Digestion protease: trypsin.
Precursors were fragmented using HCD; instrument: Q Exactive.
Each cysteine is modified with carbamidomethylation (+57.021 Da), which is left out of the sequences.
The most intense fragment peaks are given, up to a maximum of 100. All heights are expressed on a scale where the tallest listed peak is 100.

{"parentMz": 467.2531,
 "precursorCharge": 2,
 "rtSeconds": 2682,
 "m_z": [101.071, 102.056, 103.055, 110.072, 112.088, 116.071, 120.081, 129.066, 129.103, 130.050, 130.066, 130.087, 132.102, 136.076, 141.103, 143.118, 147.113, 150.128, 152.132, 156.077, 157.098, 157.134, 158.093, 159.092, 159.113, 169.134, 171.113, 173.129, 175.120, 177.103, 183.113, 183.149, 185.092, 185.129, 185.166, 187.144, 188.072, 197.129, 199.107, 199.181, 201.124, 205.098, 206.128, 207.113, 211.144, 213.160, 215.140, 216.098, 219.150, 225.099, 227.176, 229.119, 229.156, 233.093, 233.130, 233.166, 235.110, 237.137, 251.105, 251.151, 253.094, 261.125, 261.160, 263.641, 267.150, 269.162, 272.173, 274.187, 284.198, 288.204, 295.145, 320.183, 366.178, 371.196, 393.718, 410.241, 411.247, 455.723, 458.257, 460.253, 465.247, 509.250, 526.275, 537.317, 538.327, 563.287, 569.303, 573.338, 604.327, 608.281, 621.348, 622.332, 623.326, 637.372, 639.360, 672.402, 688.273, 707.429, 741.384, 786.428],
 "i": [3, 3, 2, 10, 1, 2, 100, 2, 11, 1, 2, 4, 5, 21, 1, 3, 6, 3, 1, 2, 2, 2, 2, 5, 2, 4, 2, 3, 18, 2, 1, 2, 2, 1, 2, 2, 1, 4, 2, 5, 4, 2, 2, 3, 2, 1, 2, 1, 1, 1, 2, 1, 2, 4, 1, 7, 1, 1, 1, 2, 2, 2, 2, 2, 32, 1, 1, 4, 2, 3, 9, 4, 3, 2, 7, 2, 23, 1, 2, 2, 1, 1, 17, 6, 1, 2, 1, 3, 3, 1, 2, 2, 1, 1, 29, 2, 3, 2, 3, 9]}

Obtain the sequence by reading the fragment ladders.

Given a precursor m/z of 467.2531 and a charge of 2+, the neutral mass equals 932.492 Da.

The y ions, taken from the C-terminus, build up from water plus a proton (19.018):
y1 175.120: +156.102 = R
y2 274.187: +99.067 = V
y3 411.247: +137.060 = H
y4 526.275: +115.028 = D
y5 639.360: +113.085 = L/I
y6 786.428: +147.068 = F
Last y ion to whole peptide (MH+): 147.07 = F

The spectrum is assigned to FFLDHVR, calculated mass 932.487 Da. The mass differences alone cannot distinguish L from I.

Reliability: 99%
Explained peaks: imm(H) at 110.072, imm(R-NH3) at 112.088, imm(F) at 120.081, y1-NH3 at 158.093, y1 at 175.120, int LD-CO at 201.124, int DH-CO at 225.099, int LD at 229.119, int FL-CO at 233.166, int HV at 237.137, int DH at 253.094, int FL at 261.160, y4++ at 263.641, a2 at 267.150, y2 at 274.187, b2 at 295.145, y5++ at 320.183, int LDH at 366.178, y6++ at 393.718, y3 at 411.247, int LDHV at 465.247, y4-NH3 at 509.250, y4 at 526.275, y5-H2O at 621.348, y5-NH3 at 622.332, y5 at 639.360, y6 at 786.428